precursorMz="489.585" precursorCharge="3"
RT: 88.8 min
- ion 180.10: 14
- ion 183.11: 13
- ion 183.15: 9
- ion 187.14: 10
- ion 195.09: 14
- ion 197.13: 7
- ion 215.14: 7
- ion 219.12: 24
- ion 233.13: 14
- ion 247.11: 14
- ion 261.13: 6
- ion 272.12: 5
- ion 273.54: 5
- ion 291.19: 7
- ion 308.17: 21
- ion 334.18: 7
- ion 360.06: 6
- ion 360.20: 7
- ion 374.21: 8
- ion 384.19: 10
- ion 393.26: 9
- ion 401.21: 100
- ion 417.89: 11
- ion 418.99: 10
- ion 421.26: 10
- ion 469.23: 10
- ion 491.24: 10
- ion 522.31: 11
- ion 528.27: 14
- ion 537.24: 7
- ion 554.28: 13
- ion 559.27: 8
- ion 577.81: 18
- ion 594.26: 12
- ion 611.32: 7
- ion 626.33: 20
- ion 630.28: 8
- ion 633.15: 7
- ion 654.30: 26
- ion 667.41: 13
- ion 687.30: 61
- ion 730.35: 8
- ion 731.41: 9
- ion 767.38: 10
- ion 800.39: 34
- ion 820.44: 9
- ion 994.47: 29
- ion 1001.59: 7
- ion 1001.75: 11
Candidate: VM[Oxidation]LIGHLGNDPER (99%)
Chemical formula: C62H103N19O20S
Calculated monoisotopic mass: 1465.7347 Da
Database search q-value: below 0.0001
From protein: Single-stranded DNA-binding protein 1 (ssb1, Q8KB47)
Protein positions: 8-20
Organism: Chlorobaculum tepidum
Measured neutral mass: 1465.733 Da
Matched peaks: 401.21 is y3 | 687.30 is y6 | 800.39 is y7 | 994.47 is y9 | 219.12 is a2 | 308.17 is IGH internal | 195.09 is GH internal | 247.11 is b2 | 233.13 is M[Oxidation]L-CO internal | 183.11 is b2-CH4SO | 554.28 is y10^2 | 469.23 is y8^2 | 384.19 is y3-NH3 | 421.26 is LIGH internal | 374.21 is M[Oxidation]LI internal | 630.28 is y5 | 334.18 is b6^2 | 360.20 is b3 | 261.13 is M[Oxidation]L internal

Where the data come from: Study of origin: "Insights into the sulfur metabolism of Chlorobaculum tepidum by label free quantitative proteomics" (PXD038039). Organism of origin: Chlorobaculum tepidum TLS. Experimental condition: material: whole cell lysate; time: 20 hours post incubation. The digest was prepared with trypsin. Ions fragmented via HCD.